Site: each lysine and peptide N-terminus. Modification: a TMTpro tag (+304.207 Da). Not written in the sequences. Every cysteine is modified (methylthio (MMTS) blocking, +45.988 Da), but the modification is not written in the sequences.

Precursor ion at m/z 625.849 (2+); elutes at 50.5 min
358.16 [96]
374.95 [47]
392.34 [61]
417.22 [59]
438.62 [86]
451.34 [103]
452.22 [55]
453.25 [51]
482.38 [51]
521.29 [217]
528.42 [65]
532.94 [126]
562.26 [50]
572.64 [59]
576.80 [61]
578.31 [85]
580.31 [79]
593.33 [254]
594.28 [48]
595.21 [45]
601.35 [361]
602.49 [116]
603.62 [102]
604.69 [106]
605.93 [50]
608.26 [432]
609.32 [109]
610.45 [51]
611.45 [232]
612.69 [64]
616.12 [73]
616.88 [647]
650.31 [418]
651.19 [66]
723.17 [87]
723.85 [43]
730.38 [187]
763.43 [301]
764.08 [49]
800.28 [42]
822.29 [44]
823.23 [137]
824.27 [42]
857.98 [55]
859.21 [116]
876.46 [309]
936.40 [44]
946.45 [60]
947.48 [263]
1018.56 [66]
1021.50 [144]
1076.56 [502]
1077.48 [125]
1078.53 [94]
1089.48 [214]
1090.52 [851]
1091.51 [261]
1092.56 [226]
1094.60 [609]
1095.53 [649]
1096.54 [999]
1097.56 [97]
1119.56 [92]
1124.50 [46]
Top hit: SEELLAER
Reliability: fairly confident
Alternatives: SEELIAER, doubtful
I/L variants: identical fragment masses.
Modified residues: only the fixed ones; Molecular formula: C47[13C]7H92N12[15N]2O19; Share of listed intensity explained: 33%; Cleavages seen: 7 of 7
Fragment ions (top candidate): 601.35 y5; 730.38 y6; 392.34 b1; 521.29 b2; 650.31 b3; 763.43 b4; 876.46 b5; 947.48 b6; 1076.56 b7; 358.16 y3-NH3; 616.88 parent-H2O^2; 602.49 y5 iso1; 651.19 b3 iso1; 1077.48 b7 iso1

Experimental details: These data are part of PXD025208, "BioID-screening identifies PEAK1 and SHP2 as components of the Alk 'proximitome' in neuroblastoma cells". The analysed material came from Homo sapiens. The sample: strain: neuroblastoma cell line expressing inducible ALK-BirA*; material: cells; extract: streptavidin pull-down of biotinylated proteins. The enzyme used for digestion was trypsin. MS instrument: Orbitrap Fusion Lumos | fragmentation: CID. Expect fragment mass errors of up to 0.5 m/z.